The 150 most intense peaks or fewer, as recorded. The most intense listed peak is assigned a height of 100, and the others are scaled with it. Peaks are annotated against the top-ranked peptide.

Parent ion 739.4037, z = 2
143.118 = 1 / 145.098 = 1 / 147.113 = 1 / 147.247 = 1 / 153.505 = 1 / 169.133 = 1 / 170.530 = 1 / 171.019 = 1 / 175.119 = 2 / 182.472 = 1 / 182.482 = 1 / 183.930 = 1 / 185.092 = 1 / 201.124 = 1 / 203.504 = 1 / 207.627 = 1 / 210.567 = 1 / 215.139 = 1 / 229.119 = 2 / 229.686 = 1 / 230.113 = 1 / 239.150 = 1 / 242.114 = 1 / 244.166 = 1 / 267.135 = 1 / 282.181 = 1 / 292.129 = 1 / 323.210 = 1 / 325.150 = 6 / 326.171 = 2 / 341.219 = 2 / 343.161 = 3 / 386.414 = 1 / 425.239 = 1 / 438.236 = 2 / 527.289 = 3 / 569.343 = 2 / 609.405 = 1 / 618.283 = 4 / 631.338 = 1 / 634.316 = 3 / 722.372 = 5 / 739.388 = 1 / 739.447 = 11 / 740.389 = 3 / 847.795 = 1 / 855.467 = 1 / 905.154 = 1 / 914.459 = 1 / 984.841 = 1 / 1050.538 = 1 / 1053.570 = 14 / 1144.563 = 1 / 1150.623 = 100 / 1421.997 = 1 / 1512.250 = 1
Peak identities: y1 = 175.12; y5 = 569.34; y8 = 855.47; y10 = 1053.57; y10^2+ = 527.29; y11 = 1150.62; b2 = 229.12; b4 = 425.24; a2 = 201.12
Suggested sequence: IDVPPTANTPTPVR (prob. 0.90)
PTMs: none
Chemical formula: C65H108N18O21
Mass error: -0.5 ppm
Matched intensity: 67%
Organism: Mus musculus

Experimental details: The sample was obtained from Mus musculus. Sample conditions: material: RNA pull-down eluate from differentiated neuronal cell lysate; extract: desthiobiotinylated RNA affinity purification. Protein cleavage by trypsin. Instrument: Q Exactive HF. These are deconvoluted peaks, so an ion of higher charge, the precursor included, can appear at its 1+ m/z.